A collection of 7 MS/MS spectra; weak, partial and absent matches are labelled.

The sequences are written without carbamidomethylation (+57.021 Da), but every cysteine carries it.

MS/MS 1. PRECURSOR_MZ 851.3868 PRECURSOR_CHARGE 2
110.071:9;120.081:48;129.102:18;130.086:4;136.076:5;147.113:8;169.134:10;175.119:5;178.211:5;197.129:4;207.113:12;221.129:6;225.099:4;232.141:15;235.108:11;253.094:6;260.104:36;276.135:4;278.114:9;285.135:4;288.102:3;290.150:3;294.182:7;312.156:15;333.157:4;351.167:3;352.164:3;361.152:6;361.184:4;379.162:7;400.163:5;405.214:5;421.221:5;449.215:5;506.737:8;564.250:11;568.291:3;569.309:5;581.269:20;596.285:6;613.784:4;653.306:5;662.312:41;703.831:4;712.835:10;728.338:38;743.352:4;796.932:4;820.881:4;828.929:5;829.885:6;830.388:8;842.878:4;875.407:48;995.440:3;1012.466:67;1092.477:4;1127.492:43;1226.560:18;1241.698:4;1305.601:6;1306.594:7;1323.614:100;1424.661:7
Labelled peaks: {"175.119": "y1 +R", "232.141": "y2 +G", "361.184": "y3 +E", "581.269": "y5 +GY", "728.338": "y6 +F", "875.407": "y7 +F", "1012.466": "y8 +H", "506.737": "y8^2", "1127.492": "y9 +D", "564.250": "y9^2", "1226.560": "y10 +V", "613.784": "y10^2", "1323.614": "y11 +P", "662.312": "y11^2", "1424.661": "y12 +T", "712.835": "y12^2", "995.440": "y8-NH3", "1305.601": "y11-H2O", "1306.594": "y11-NH3", "653.306": "y11-H2O^2", "703.831": "y12-H2O^2", "169.134": "internal-PV-CO", "197.129": "internal-PV", "225.099": "internal-DH-CO", "253.094": "internal-DH", "285.135": "internal-HF", "312.156": "internal-PVD", "352.164": "internal-VDH", "400.163": "internal-DHF", "449.215": "internal-PVDH", "596.285": "internal-PVDHF", "743.352": "internal-PVDHFF", "110.071": "immonium H", "120.081": "immonium F", "136.076": "immonium Y"}
Putative peptide: (+42.01)-SFTPVDHFFGYEGR via the M+1 peak
Confidence: 0.99

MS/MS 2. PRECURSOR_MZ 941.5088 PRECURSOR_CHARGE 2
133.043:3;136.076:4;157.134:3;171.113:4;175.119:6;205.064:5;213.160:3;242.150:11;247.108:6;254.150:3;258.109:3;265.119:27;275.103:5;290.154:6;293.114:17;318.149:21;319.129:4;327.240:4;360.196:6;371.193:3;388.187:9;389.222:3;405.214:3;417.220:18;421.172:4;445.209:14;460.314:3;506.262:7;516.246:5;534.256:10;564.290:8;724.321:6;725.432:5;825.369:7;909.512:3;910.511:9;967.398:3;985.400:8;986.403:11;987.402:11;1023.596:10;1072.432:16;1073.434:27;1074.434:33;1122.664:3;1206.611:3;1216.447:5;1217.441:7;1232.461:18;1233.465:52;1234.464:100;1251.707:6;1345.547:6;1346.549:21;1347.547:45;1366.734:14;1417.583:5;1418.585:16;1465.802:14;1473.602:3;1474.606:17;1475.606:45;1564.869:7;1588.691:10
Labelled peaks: {"460.314": "y4", "725.432": "y6 +HQ", "910.511": "y8 +GQ", "1023.596": "y9 +L", "1122.664": "y10 +V", "1251.707": "y11 +E", "1366.734": "y12 +D", "1465.802": "y13 +V", "1564.869": "y14 +V", "205.064": "b2 +M(+15.99)G", "318.149": "b3 +I", "417.220": "b4 +V", "254.150": "b3-CH4SO", "290.154": "a3", "389.222": "a4", "909.512": "precursor-CH4SO^2"}
Putative peptide: M(+15.99)GIVVDEVLGQHQTVIK
Confidence: 0.99

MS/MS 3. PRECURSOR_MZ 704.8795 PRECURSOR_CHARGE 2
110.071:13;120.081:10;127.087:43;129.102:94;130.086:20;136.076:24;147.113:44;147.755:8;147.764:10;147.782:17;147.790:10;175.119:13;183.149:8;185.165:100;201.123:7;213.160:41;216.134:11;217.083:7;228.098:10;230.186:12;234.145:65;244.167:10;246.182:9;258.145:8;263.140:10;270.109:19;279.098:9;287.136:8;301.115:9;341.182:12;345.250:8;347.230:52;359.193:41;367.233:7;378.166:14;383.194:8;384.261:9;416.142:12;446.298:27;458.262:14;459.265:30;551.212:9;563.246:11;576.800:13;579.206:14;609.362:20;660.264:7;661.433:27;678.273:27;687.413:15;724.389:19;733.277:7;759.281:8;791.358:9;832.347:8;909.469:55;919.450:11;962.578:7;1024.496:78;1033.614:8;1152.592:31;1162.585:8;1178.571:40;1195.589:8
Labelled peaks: {"147.113": "y1 +K", "234.145": "y2 +S", "347.230": "y3 +I", "446.298": "y4 +V", "609.362": "y5 +Y", "724.389": "y6 +D", "909.469": "y8 +GQ", "1024.496": "y9 +D", "1152.592": "y10 +K", "576.800": "y10^2", "129.102": "y1-H2O", "130.086": "y1-NH3", "216.134": "y2-H2O", "301.115": "internal-DGQ", "378.166": "internal-DYV", "416.142": "internal-DGQD", "136.076": "immonium Y"}
Putative peptide: (+42.01)-VLKDGQDYVISK via the M+2 peak
Confidence: 0.90

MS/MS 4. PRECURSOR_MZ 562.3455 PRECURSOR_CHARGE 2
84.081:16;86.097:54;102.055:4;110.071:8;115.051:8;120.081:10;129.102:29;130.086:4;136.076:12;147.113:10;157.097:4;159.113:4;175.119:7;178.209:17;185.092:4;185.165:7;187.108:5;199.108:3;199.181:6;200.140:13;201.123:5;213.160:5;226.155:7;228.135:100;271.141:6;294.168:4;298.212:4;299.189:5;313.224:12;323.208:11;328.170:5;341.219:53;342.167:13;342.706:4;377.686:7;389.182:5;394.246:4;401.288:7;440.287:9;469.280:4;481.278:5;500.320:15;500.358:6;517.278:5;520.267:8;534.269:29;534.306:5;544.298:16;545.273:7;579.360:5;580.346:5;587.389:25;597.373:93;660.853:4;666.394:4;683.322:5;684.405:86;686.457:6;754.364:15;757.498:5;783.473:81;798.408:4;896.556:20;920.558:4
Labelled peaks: {"147.113": "y1 +K", "500.320": "y5", "597.373": "y6 +P", "299.189": "y6^2", "684.405": "y7 +S", "342.706": "y7^2", "783.473": "y8 +V", "896.556": "y9 +I", "129.102": "y1-H2O", "130.086": "y1-NH3", "187.108": "y2-NH3", "580.346": "y6-NH3", "666.394": "y7-H2O", "157.097": "internal-SP-CO", "185.092": "internal-SP", "185.165": "internal-IV-CO", "200.140": "internal-KA", "213.160": "internal-IV", "226.155": "internal-PK", "323.208": "internal-PPK", "394.246": "internal-PPKA", "84.081": "immonium K-NH3", "86.097": "immonium L/I"}
Putative peptide: (+42.01)-ALIVSPPKAGK via the M+1 peak
Confidence: 0.90

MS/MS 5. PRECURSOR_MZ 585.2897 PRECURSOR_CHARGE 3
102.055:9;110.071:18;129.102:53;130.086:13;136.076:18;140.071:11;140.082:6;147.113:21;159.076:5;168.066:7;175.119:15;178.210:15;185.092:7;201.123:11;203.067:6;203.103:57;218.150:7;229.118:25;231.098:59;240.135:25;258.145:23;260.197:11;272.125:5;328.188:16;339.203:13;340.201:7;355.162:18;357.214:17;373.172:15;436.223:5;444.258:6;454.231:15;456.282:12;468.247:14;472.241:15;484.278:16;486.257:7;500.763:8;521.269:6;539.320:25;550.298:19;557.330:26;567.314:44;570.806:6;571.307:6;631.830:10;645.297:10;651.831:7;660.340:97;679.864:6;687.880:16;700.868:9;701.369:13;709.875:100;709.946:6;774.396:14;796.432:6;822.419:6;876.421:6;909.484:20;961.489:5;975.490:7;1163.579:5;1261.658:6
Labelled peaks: nothing assigned
Putative peptide: unidentified

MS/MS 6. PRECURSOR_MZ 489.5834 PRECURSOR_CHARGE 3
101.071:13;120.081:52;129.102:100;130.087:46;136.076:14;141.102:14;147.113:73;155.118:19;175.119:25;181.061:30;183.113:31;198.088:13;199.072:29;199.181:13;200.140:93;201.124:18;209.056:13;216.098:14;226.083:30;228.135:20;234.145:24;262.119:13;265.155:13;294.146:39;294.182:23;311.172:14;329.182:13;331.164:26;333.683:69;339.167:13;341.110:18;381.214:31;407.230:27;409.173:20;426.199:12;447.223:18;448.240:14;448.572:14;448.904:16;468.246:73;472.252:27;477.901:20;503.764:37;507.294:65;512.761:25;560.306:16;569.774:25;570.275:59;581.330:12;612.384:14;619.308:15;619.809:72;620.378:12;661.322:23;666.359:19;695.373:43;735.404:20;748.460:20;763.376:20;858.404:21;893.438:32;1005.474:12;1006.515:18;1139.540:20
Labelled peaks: nothing assigned
Putative peptide: unidentified

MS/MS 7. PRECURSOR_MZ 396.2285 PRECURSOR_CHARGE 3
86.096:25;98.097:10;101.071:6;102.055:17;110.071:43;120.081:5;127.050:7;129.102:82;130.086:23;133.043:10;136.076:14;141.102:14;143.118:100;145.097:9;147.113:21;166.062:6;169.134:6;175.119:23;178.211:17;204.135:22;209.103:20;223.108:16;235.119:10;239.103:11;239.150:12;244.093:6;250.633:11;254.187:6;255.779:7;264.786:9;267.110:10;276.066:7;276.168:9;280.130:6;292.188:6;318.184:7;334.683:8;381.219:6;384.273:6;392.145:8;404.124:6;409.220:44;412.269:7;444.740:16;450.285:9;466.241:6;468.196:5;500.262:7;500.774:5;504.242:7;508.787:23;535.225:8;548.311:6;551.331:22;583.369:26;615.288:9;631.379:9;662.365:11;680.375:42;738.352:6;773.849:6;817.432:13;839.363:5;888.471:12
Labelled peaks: {"147.113": "y1 +K", "504.242": "y4 +N(+0.98)NQ", "817.432": "y7 +LIS", "409.220": "y7^2", "888.471": "y8 +A", "444.740": "y8^2", "508.787": "y9^2 +K", "129.102": "y1-H2O", "130.086": "y1-NH3", "141.102": "b2-H2O^2", "143.118": "a1", "86.096": "immonium L/I", "101.071": "immonium Q"}
Putative peptide: (+42.01)-KKALISN(+0.98)NQK
Confidence: 0.45
Lower-ranked matches: (+42.01)-KKALISNN(+0.98)QK (0.25); (+42.01)-KKALISNNQ(+0.98)K (0.20)
Too few site-determining ions to place the modification firmly.

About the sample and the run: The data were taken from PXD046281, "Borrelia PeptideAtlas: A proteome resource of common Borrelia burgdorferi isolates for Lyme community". Organism(s): Borreliella burgdorferi.